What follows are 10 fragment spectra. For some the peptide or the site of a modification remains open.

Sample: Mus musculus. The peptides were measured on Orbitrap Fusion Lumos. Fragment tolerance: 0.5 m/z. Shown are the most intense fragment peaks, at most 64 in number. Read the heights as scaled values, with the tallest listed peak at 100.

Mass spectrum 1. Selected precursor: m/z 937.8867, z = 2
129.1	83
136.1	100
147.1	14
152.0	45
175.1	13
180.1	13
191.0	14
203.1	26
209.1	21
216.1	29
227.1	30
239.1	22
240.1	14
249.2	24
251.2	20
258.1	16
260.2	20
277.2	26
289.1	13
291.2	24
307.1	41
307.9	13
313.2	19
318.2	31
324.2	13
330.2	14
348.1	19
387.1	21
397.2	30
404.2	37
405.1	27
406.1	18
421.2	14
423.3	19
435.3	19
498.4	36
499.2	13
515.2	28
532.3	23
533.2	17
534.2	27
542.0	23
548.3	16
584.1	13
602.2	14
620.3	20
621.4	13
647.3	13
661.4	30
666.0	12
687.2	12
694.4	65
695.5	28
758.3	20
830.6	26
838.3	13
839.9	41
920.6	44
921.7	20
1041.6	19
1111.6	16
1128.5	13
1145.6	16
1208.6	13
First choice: unassigned

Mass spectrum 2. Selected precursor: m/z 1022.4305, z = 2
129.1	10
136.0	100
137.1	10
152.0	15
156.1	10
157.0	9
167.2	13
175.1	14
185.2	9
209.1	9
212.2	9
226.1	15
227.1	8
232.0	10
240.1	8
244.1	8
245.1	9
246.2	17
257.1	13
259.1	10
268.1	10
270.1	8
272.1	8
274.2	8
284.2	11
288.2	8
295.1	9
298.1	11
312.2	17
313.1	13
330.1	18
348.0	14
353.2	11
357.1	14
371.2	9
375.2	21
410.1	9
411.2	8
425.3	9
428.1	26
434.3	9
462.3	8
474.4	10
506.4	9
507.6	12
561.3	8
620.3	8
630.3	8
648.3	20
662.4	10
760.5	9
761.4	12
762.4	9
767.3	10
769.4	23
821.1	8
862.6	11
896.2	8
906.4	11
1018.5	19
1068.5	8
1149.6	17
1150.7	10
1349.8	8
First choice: no peptide assigned

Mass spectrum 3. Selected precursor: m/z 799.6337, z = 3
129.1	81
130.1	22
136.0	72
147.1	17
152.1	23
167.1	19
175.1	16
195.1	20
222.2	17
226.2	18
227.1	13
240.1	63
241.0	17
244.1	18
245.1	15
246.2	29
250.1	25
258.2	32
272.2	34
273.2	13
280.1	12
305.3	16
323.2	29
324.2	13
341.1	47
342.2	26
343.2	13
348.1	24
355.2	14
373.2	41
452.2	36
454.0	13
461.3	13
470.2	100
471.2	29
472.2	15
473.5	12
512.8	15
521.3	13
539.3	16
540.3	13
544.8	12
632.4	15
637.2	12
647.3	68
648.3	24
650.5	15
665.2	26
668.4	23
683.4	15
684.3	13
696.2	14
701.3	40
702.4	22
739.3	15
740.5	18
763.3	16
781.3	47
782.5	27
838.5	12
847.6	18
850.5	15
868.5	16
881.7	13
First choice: EKT(+79.97)PS(+79.97)PKEEDEEAES(+79.97)PPEK picked at isotope +1
Match confidence: secure
Protein: Nuclear ubiquitous casein and cyclin-dependent kinase substrate 1 (Nucks1, Q80XU3)
Species: Mus musculus
Order not shown by the fragments: E1-K2, T3-S5, P6-E14, P17-E18
Peak annotations: 470.2 -> y4; 129.1 -> y1-H2O; 240.1 -> b2-H2O; 341.1 -> b3-H3PO4; 373.2 -> y3; 258.2 -> b2; 471.2 -> y4 M+1; 668.4 -> y6-H3PO4; 847.6 -> y14(2+); 147.1 -> y1; 539.3 -> y5-H3PO4 or y9-H2O(2+); 868.5 -> y8-H3PO4; 739.3 -> y7-H3PO4; 355.2 -> y3-H2O; 637.2 -> y5; 544.8 -> b9-H3PO4(2+)

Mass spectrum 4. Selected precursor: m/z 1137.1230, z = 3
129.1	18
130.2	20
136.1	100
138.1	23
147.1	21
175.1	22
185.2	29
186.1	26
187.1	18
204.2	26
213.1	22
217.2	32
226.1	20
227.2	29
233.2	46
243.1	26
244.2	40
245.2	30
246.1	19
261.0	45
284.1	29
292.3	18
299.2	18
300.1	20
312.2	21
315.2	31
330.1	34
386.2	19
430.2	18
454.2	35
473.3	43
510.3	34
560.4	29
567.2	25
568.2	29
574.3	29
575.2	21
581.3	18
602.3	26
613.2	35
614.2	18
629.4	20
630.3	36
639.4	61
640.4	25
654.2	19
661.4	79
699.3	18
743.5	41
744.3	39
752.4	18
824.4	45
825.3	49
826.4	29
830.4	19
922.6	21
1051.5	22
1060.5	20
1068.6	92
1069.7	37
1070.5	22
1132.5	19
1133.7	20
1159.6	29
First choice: YESLHISDDVFGES(+79.97)GPDSGGNPFYSTSAAS(+79.97)R
Match confidence: outside chance
Other possibilities: YESLHISDDVFGESGPDS(+79.97)GGNPFYSTSAAS(+79.97)R (outside chance); YESLHISDDVFGES(+79.97)GPDSGGNPFYST(+79.97)SAASR (outside chance); YESLHISDDVFGESGPDS(+79.97)GGNPFYST(+79.97)SAASR (outside chance)
Peak annotations, taking the likeliest candidate: 136.1 -> Imm-Y; 1068.6 -> y10-H3PO4; 661.4 -> y7-H3PO4; 824.4 -> y8-H3PO4; 473.3 -> y5-H3PO4 or b8(2+); 743.5 -> b6; 244.2 -> y2-H3PO4; 630.3 -> b5; 315.2 -> y3-H3PO4; 1159.6 -> b10; 574.3 -> y6-H3PO4; 1051.5 -> y9-H2O; 175.1 -> y1; 922.6 -> y8; 1060.5 -> b9; 830.4 -> b7 or b14(2+); 654.2 -> y6-H2O or b11(2+); 386.2 -> y4-H3PO4

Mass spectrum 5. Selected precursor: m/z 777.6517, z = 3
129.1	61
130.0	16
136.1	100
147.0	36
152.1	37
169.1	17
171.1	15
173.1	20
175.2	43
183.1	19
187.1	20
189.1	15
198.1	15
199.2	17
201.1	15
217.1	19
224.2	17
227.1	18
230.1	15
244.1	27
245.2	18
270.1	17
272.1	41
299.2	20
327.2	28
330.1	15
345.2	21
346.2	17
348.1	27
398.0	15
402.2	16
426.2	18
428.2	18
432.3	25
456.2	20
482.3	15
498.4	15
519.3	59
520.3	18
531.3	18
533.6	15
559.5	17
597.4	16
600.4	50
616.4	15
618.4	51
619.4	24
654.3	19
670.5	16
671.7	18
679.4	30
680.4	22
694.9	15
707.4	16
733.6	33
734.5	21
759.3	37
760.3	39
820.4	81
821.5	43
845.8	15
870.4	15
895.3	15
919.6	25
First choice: unassigned

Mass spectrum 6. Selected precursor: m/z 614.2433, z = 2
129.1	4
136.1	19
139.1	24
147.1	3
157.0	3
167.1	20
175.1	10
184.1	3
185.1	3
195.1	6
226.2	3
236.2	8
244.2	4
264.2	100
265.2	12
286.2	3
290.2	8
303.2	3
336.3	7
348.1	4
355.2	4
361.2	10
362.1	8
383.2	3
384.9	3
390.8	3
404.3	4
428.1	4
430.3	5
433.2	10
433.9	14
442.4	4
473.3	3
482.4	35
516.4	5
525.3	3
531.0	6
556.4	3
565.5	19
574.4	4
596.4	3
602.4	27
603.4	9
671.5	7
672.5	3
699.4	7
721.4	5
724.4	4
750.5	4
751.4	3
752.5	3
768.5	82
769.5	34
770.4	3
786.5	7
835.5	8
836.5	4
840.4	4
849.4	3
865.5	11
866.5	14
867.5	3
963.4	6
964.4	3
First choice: S(+79.97)PPPS(+79.97)PTTQR
Match confidence: secure
Protein: Dynamin-3 (Dnm3, Q8BZ98)
Species: Mus musculus
Order not shown by the fragments: S1-P2, P4-S5, P6-T7
Peak annotations: 264.2 -> b3-H3PO4; 768.5 -> y7-H3PO4; 482.4 -> y8(2+); 602.4 -> y5; 167.1 -> b2-H3PO4; 565.5 -> prec-H3PO4(2+); 866.5 -> y7; 433.9 -> y7(2+); 265.2 -> b2; 865.5 -> y8-H3PO4; 361.2 -> b4-H3PO4; 175.1 -> y1; 603.4 -> y5 M+1; 362.1 -> b3; 671.5 -> y6-H3PO4; 336.3 -> y6-H3PO4(2+); 963.4 -> y8; 404.3 -> y3; 303.2 -> y2; 964.4 -> y8 M+1; 867.5 -> y7 M+1; 286.2 -> y2-NH3; 672.5 -> y6-H3PO4 M+1; 849.4 -> y7-NH3

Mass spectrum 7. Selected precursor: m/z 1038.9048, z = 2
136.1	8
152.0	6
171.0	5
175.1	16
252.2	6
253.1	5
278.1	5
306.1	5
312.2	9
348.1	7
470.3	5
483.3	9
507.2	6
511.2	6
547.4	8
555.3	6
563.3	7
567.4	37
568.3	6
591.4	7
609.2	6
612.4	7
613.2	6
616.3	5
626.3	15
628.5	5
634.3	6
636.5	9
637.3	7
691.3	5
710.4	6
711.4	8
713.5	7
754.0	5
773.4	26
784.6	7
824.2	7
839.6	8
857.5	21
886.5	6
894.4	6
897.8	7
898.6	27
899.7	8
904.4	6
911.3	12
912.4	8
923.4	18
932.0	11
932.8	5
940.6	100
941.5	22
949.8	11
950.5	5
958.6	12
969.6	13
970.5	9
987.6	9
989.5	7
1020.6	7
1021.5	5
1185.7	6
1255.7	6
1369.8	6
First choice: unassigned

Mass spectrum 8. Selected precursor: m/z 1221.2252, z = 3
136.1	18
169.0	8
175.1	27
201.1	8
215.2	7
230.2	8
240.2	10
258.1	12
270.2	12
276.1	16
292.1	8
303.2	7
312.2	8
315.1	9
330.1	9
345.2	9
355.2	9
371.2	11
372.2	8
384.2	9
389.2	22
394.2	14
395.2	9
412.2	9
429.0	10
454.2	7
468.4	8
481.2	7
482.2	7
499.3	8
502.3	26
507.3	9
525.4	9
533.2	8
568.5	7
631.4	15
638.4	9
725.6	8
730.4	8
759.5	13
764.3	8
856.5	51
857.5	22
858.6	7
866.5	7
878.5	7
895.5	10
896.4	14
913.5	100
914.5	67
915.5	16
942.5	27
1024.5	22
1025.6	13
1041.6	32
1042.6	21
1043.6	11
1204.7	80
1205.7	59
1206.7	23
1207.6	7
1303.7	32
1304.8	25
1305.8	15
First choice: no confident match

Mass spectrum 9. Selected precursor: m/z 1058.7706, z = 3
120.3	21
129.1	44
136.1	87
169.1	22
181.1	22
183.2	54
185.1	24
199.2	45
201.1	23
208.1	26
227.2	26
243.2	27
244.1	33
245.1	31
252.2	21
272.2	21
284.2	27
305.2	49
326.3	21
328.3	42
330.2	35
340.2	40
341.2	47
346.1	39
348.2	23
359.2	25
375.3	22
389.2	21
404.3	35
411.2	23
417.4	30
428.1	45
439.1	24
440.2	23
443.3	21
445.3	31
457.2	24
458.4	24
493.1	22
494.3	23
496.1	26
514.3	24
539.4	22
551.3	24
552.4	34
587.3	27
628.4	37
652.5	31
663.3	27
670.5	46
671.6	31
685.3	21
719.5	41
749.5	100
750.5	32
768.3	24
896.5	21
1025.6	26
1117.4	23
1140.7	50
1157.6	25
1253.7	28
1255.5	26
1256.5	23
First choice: MKES(+79.97)ET(+79.97)FSDSS(+79.97)PIEIIDEFPTFVSAK
Match confidence: outside chance
Other possibilities: MKES(+79.97)ETFS(+79.97)DSS(+79.97)PIEIIDEFPTFVSAK (outside chance); MKES(+79.97)ETFSDS(+79.97)S(+79.97)PIEIIDEFPTFVSAK (outside chance); MKES(+79.97)ET(+79.97)FSDS(+79.97)SPIEIIDEFPTFVSAK (outside chance)
Protein: Reticulon-4 (Rtn4, Q99P72)
Species: Mus musculus
Peak annotations, taking the likeliest candidate: 749.5 -> y7; 1140.7 -> y10; 305.2 -> y3; 129.1 -> y1-H2O; 404.3 -> y4; 750.5 -> y7 M+1; 652.5 -> y6; 1253.7 -> y11; 243.2 -> b2-NH3; 587.3 -> b5-H3PO4; 1025.6 -> y9; 768.3 -> b6-H3PO4; 458.4 -> b7-H3PO4(2+) or b4-H3PO4; 201.1 -> y2-NH3; 1117.4 -> b9-H3PO4; 375.3 -> y7(2+); 896.5 -> y8; 685.3 -> b5; 389.2 -> b3; 120.3 -> Imm-F

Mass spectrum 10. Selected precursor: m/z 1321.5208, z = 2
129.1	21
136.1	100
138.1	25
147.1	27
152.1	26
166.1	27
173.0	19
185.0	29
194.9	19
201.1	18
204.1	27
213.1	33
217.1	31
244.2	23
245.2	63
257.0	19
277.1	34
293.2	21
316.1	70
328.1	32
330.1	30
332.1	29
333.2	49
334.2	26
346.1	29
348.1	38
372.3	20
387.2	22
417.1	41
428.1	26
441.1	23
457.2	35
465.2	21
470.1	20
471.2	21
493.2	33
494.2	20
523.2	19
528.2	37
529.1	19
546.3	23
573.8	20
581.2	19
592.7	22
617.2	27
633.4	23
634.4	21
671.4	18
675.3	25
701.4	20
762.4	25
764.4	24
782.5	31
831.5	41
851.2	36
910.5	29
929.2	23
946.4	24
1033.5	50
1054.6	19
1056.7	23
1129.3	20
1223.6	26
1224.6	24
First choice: ETDEAAFEPDYNESDS(+79.97)ESNVSVK
Match confidence: probable
Protein: E3 ubiquitin-protein ligase RBBP6 (Rbbp6, P97868)
Species: Mus musculus
Order not shown by the fragments: E1-D3, E4-A6, E8-D15, S18-V20, S21-V22
Peak annotations: 136.1 -> Imm-Y; 1033.5 -> y10-H3PO4; 333.2 -> y3; 831.5 -> y8-H3PO4; 528.2 -> b5-H2O; 457.2 -> b4-H2O; 213.1 -> b2-H2O; 328.1 -> b3-H2O; 346.1 -> b3; 617.2 -> b6; 147.1 -> y1; 762.4 -> y7; 764.4 -> b7; 946.4 -> y9-H3PO4; 929.2 -> y8; 546.3 -> y5 or b5; 633.4 -> y6; 129.1 -> y1-H2O